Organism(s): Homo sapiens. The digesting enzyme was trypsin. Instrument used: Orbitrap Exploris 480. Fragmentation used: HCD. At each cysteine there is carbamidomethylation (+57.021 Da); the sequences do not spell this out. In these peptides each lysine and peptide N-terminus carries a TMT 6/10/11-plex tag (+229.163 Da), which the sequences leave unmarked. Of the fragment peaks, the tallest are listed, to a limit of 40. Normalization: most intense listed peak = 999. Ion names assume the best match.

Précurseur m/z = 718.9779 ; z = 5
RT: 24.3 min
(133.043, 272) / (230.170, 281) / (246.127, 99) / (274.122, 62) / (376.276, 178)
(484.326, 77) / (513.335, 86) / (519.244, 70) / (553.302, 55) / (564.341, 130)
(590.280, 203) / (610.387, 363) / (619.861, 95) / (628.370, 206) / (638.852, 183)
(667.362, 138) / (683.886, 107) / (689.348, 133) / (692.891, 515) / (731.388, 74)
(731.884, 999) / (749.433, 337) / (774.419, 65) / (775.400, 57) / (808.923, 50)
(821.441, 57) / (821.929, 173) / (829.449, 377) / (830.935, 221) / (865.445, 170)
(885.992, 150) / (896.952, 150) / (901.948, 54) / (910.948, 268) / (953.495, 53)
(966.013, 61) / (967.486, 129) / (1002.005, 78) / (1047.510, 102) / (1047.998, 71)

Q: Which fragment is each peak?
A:
ion	m/z
y1	376.28
y2	513.34
y3	610.39
y4^2	484.33
y5^2	564.34
y6^2	628.37
y7^2	692.89
y8^2	749.43
y9^2	829.45
y9^3	553.30
y10^2	885.99
y11^2	966.01
b2	519.24
b3	590.28
b4	689.35
b7^2	638.85
b8^2	667.36
b9^2	731.88
b11^2	830.94
b12^2	910.95
b13^2	967.49
b14^2	1047.51
y6-NH3^2	619.86
y7-H2O^2	683.89
b11-H2O^2	821.93
b12-H2O^2	901.95
int CL-CO	246.13
int CL	274.12
int EQCK	775.40
immonium C(cam)	133.04
tag ion	230.17

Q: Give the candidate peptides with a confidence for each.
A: ECAVTEKGEPTCLCIEQCKPHK
Est. probability: 99%
Alternatives: none

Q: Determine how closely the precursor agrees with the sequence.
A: By calculation the m/z is 718.9780, which means an error of -0.1 ppm.

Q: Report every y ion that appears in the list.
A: y1, y2, y3, y4, y5, y6, y7, y8, y9, y10 and y11.

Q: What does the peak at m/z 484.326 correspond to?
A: Ion y4^2 is the peak at m/z 484.326: the last 4 residues (KPHK), charge 2+.